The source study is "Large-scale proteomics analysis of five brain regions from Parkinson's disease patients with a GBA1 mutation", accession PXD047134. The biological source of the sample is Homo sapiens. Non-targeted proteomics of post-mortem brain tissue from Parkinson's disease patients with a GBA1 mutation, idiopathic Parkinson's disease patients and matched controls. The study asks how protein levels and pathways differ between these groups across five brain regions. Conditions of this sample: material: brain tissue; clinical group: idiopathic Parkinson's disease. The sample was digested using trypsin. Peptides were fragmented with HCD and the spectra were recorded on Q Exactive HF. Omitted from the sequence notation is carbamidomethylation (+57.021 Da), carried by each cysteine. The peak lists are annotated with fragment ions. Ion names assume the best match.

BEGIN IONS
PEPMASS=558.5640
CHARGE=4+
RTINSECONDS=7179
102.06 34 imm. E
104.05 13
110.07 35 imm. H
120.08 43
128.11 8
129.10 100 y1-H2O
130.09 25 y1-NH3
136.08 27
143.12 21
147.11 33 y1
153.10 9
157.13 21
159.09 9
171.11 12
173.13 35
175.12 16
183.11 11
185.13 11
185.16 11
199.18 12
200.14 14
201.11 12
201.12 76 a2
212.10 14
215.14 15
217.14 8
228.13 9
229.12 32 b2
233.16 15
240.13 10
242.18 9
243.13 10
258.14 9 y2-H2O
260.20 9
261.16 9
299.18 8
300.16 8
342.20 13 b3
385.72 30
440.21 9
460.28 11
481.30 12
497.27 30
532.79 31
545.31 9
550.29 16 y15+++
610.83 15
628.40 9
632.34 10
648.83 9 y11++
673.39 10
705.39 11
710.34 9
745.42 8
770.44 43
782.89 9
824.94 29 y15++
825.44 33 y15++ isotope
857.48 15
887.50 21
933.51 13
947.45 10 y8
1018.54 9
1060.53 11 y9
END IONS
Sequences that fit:
1. DLILKPGVVHVIDVDRGEEK (confidence 90%)
Modifications: none | Explained intensity: 39% | Organism: Homo sapiens | Specificity: one end was not made by the enzyme | Residues whose order the peaks leave open: D1-L2, L4-K5, P6-V9, H10-V11, D13-E19